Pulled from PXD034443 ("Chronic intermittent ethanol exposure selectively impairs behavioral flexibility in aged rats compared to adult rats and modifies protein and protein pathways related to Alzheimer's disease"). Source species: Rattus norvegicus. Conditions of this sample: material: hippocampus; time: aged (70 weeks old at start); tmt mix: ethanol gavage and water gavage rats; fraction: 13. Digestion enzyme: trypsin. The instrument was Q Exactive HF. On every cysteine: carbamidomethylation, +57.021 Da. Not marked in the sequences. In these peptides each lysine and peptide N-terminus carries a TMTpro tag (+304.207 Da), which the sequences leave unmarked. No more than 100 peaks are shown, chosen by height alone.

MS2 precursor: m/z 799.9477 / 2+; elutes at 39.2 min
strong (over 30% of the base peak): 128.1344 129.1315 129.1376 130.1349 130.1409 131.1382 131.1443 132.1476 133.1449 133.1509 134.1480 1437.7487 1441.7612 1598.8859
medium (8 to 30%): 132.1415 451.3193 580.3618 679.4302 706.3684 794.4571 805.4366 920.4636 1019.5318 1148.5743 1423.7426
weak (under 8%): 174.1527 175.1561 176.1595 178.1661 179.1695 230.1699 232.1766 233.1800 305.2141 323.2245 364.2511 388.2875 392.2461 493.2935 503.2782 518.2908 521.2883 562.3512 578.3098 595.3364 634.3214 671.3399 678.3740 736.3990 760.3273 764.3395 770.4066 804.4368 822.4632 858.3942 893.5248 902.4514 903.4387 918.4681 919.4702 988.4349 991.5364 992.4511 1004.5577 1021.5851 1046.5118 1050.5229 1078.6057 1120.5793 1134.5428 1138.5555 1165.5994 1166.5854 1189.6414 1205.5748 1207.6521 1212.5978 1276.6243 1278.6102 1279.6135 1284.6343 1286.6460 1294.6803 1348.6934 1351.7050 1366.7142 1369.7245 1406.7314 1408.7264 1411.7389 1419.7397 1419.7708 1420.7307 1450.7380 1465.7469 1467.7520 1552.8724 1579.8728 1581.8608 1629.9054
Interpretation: SEGQVDVEK (high, 99%)
Calculated monoisotopic mass: 1597.8808 Da; Precursor mass error: +0.0 ppm; Share of listed intensity explained: 77%; Neutral mass: 1597.881 Da; Stretches of unproven order: none
Peaks accounted for: [(128.1344, "reporter"), (129.1315, "reporter"), (129.1376, "reporter"), (130.1349, "reporter"), (130.1409, "reporter"), (131.1382, "reporter"), (131.1443, "reporter"), (132.1415, "reporter"), (132.1476, "reporter"), (133.1449, "reporter"), (133.1509, "reporter"), (134.1480, "reporter"), (305.2141, "intact tag"), (364.2511, "a1"), (392.2461, "b1"), (451.3193, "y1"), (493.2935, "a2"), (503.2782, "b2-H2O"), (521.2883, "b2"), (562.3512, "y2-H2O"), (578.3098, "b3"), (580.3618, "y2"), (678.3740, "a4"), (679.4302, "y3"), (706.3684, "b4"), (794.4571, "y4"), (805.4366, "b5"), (893.5248, "y5"), (902.4514, "b6-H2O"), (903.4387, "b6-NH3"), (920.4636, "b6"), (991.5364, "a7"), (1004.5577, "y6-NH3"), (1019.5318, "b7"), (1021.5851, "y6"), (1078.6057, "y7"), (1120.5793, "a8"), (1148.5743, "b8"), (1189.6414, "y8-H2O"), (1207.6521, "y8"), (1598.8859, "prec")]